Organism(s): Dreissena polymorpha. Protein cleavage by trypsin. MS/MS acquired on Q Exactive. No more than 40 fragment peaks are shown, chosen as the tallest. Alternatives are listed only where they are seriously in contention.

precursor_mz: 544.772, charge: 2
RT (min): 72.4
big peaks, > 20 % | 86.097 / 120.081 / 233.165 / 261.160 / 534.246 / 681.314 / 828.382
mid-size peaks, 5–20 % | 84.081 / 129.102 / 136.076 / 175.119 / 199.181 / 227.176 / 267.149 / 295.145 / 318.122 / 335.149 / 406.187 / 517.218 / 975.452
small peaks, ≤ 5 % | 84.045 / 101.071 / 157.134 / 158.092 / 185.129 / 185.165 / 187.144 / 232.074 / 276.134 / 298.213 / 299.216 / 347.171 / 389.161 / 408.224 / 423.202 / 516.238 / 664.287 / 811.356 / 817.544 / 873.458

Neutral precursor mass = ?
1087.529 Da, the result of (m/z minus 1.00728) times 2.

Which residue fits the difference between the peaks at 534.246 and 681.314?
Observed 147.068, residue mass 147.068, matched to phenylalanine (F).

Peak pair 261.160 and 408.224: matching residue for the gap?
The separation is 147.064, consistent with phenylalanine (F) at residue mass 147.068.

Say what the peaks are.
mz,ion
120.081,imm. F
86.097,imm. L/I
828.382,y6
233.165,a2
681.314,y5
261.160,b2
534.246,y4
267.149,int(FF-CO)
175.119,y1
406.187,y3
975.452,y7
295.145,int(FF)
318.122,y2-NH3
517.218,y4-NH3
335.149,y2
101.071,imm. Q
811.356,y6-NH3
423.202,int(FFQ)
276.134,int(FQ)
389.161,y3-NH3
84.045,imm. Q-NH3
347.171,int(FQA)
158.092,y1-NH3
664.287,y5-NH3
232.074,int(AC[+57.0215])
516.238,y4-H2O
408.224,b3

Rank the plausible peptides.
LFFFQAC[+57.0215]R [99%]

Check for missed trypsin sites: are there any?
None present.